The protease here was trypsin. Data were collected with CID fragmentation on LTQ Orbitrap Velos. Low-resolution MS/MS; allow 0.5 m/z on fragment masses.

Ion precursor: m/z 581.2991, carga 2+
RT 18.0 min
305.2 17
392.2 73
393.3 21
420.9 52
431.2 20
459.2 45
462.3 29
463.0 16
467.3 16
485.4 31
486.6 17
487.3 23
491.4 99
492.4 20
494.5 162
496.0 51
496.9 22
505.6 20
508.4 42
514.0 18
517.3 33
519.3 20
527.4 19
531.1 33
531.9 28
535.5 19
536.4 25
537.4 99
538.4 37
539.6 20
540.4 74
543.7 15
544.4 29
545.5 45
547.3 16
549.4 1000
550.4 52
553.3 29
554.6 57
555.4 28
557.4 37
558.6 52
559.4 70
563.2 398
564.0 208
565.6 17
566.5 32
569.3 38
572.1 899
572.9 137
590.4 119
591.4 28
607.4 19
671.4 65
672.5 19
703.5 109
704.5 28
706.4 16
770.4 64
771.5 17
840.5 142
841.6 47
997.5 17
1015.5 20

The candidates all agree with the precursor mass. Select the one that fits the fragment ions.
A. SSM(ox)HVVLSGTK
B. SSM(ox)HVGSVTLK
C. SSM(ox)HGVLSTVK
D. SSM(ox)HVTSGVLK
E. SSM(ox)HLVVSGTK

It's E: SSM(ox)HLVVSGTK. Ion types: b and y; matched: 13 for A, 10 for B, 9 for C, 9 for D and 15 for E.

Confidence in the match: confident
What each peak is:
m/z 392.2: y4
m/z 491.4: y5
m/z 590.4: y6
m/z 703.5: y7
m/z 840.5: y8
m/z 494.5: y9^2
m/z 459.2: b4
m/z 671.4: b6
m/z 770.4: b7
m/z 1015.5: b10
m/z 431.2: a4
m/z 572.1: parent-H2O^2
m/z 393.3: y4+i
m/z 492.4: y5+i
m/z 591.4: y6+i
m/z 672.5: b6+i
m/z 704.5: y7+i
m/z 771.5: b7+i
m/z 841.6: y8+i